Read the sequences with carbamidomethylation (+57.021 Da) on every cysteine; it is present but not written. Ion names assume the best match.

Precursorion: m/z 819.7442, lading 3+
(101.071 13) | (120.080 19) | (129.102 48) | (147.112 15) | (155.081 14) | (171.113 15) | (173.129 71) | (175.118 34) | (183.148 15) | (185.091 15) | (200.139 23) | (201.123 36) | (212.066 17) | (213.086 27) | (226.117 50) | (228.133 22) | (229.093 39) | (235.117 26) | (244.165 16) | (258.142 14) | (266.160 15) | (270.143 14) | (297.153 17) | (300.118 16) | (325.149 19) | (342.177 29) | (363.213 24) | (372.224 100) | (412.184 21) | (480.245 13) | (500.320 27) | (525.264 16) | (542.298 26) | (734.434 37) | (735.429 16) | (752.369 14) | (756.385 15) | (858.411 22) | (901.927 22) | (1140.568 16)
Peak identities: y1 147.112 | y3 372.224 | y4 500.320 | y6 734.434 | y12(2+) 752.369 | y14(2+) 858.411 | y15(2+) 901.927 | b2 201.123 | b5 542.298 | y1-H2O 129.102 | y2-NH3 258.142 | b3-H2O 297.153 | b4-NH3 412.184 | b5-NH3 525.264 | a2 173.129 | internal SP 185.091 | internal LN-CO 200.139 | internal PD 213.086 | internal PQ 226.117 | internal LN 228.133 | internal NN 229.093 | internal PH 235.117 | internal HK 266.160 | internal SPD 300.118 | internal LNN 342.177 | internal PHK 363.213 | imm. Q 101.071
Best candidate: SLNNLISPDLEECHTPHKPQK
Chance of being right: 90%
Chemical formula: C105H169N31O35S | Calculated monoisotopic mass: 2456.2118 Da | Precursor mass error: -0.4 ppm | Bond coverage: 9 of 20 | Order not shown by the fragments: S1-L2, N3-L5, P8-D9, L10-T15, P16-H17, P19-Q20

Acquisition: Recorded for this sample: run type: standard. MS2 fragmentation method: HCD. Origin: chemical peptide synthesis.